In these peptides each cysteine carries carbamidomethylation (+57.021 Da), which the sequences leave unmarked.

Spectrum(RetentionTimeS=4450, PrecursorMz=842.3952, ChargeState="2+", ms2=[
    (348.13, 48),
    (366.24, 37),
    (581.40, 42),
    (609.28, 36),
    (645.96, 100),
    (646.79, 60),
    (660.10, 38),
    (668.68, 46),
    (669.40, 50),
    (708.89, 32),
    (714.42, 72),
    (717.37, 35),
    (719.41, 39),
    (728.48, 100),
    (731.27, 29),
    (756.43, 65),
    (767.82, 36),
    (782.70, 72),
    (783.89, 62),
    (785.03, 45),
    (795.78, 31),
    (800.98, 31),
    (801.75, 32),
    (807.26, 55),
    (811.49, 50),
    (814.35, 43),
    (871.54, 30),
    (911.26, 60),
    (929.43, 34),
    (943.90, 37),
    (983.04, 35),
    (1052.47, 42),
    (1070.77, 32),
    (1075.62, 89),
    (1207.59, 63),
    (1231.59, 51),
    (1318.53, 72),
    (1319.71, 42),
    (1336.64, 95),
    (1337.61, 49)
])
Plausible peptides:
* DLHSGVFGGTVHEPMT (confidence 99%)
Modifications: none
Explained intensity: 41%
Bonds covered: 9 of 15
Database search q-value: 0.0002
Protein match: Cys-Gly metallodipeptidase dug1 (dug1, Q9P6I2)
Position in protein: 227-242
Residues whose order the peaks leave open: D1-L2, G5-V6, T10-H12, P14-T16
Assigned peaks:
* 348.13 = y3
* 366.24 = b3
* 609.28 = b6
* 728.48 = y14^2+
* 756.43 = b7
* 814.35 = y7
* 871.54 = y8
* 1075.62 = y10
* 1207.59 = b12
* 1231.59 = y12
* 1318.53 = y13
* 1319.71 = y13 isotope
* 1336.64 = b13
* 1337.61 = b13 isotope

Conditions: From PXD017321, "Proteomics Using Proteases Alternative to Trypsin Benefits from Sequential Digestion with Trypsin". The sample under study is from Schizosaccharomyces pombe OY26. Which instrument and fragmentation? LTQ Orbitrap Elite and CID. Low-resolution MS/MS; allow 0.5 m/z on fragment masses.